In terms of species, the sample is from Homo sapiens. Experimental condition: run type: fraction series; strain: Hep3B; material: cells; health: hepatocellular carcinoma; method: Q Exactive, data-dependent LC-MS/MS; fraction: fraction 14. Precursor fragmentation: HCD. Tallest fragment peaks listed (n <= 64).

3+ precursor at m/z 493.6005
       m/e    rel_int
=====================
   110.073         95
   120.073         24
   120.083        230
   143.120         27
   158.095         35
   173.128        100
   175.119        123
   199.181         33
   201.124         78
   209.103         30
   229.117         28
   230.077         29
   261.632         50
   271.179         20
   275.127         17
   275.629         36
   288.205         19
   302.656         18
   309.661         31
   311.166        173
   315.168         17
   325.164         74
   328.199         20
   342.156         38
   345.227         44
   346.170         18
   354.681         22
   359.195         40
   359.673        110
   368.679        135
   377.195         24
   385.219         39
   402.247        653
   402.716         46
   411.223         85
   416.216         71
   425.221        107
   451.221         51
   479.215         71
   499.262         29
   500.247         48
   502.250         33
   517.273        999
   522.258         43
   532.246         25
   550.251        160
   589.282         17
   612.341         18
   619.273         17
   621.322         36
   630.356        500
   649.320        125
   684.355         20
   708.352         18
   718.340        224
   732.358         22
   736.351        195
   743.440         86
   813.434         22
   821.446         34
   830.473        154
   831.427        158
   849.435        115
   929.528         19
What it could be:
1) FGHHAVSLLDGGLR | near certain
Modifications: none | Elemental formula: C66H103N21O18 | Precursor error: +0.5 ppm | Backbone bonds with an ion: 11 of 13 | Organism: Homo sapiens | Residues whose order the peaks leave open: F1-H3
Fragment assignments:
* 175.119 = y1
* 288.205 = y2
* 345.227 = y3
* 402.247 = y4
* 517.273 = y5
* 630.356 = y6
* 743.440 = y7
* 830.473 = y8
* 342.156 = b3
* 479.215 = b4
* 550.251 = b5
* 275.629 = b5^2
* 649.320 = b6
* 325.164 = b6^2
* 736.351 = b7
* 368.679 = b7^2
* 849.435 = b8
* 425.221 = b8^2
* 158.095 = y1-17
* 271.179 = y2-17
* 328.199 = y3-17
* 385.219 = y4-17
* 499.262 = y5-18
* 500.247 = y5-17
* 612.341 = y6-18
* 532.246 = b5-18
* 718.340 = b7-18
* 359.673 = b7-18^2
* 831.427 = b8-18
* 416.216 = b8-18^2
* 451.221 = a4
* 522.258 = a5
* 621.322 = a6
* 708.352 = a7
* 821.446 = a8
* 173.128 = internal SL-28
* 201.124 = internal SL
* 209.103 = internal HA
* 229.117 = internal LD
* 230.077 = internal DGG
* 275.127 = internal HH
* 110.073 = imm. H
* 120.083 = imm. F